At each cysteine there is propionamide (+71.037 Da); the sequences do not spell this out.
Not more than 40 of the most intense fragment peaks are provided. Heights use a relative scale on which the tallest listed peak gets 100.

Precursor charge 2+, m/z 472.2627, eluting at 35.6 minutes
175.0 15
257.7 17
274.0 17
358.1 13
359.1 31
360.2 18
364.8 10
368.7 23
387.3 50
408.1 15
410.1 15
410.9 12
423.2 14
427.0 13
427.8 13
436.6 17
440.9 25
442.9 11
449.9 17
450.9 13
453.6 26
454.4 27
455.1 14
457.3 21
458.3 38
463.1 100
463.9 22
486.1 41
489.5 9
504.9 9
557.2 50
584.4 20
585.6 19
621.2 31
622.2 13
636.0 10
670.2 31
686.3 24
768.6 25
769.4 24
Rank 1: AGEEVALVR
Certainty: 99%
Could also be: none in contention
Formula: C40H70N12O14; Monoisotopic mass: 942.5134 Da; Precursor mass error: -2.8 ppm; Cleavages seen: 5 of 8; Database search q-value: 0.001; Order not shown by the fragments: A1-E3, E4-V5
Identified fragments: {"175.0": "y1", "274.0": "y2", "387.3": "y3", "458.3": "y4", "463.1": "parent-H2O^2", "486.1": "b5", "557.2": "y5 or b6", "670.2": "b7", "686.3": "y6"}

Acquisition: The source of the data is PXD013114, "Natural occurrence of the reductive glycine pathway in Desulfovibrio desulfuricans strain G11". In terms of species, the sample is from Desulfovibrio falkowii. Sample details: strain: G11 (DSM 7057); material: cells; medium: heterotrophic (acetate/H2/CO2/sulphate); time: late exponential phase. For digestion, trypsin was used. Peptides were fragmented with CID and the spectra were recorded on LTQ Orbitrap. Fragment m/z values are accurate only to about 0.5.